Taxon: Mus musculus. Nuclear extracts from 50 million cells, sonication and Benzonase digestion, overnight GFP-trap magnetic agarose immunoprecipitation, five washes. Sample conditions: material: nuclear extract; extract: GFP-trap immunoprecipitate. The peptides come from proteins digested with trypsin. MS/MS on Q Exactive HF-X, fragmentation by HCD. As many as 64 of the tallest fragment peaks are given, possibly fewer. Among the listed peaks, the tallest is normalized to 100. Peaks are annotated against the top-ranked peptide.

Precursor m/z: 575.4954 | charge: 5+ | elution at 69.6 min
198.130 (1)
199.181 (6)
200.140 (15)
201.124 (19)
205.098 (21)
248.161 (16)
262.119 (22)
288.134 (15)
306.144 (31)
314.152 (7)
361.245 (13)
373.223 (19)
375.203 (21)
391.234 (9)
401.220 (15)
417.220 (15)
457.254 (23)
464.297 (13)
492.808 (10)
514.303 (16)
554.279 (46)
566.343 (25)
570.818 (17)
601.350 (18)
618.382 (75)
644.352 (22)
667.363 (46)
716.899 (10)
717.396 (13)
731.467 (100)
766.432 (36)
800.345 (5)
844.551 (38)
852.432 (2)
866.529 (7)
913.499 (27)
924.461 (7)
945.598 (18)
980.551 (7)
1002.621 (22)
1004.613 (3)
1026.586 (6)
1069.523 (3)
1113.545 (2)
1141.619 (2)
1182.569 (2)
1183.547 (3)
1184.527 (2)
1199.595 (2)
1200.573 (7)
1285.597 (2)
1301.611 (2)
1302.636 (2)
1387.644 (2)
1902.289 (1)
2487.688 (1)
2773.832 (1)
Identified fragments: 201.12 b2 | 314.15 b3-H2O | 375.20 y6-NH3²⁺ | 417.22 y3 | 457.25 y7²⁺ | 554.28 y4 | 570.82 y9²⁺ | 601.35 b5 | 644.35 y10²⁺ | 667.36 y5 | 766.43 y6 | 913.50 y7 | 1026.59 y8
Rank 1: VTMLRPKEDENSWFNLFVIHQNR (confident)
Monoisotopic mass: 2872.4443 Da
Share of listed intensity explained: 34%
Cleavages seen: 10 of 22
From protein: Double-strand break repair protein MRE11 (Mre11, Q61216)
Protein's organism: Mus musculus
Precursor neutral mass: 2872.441 Da
Likely co-fragmented peptide: FGTLLSAVITK (2+, m/z 575.35): 205.10 b2 | 248.16 y2 | 306.14 b3 | 361.25 y3 | 618.38 y6 | 731.47 y7 | 844.55 y8 | 945.60 y9 | 1002.62 y10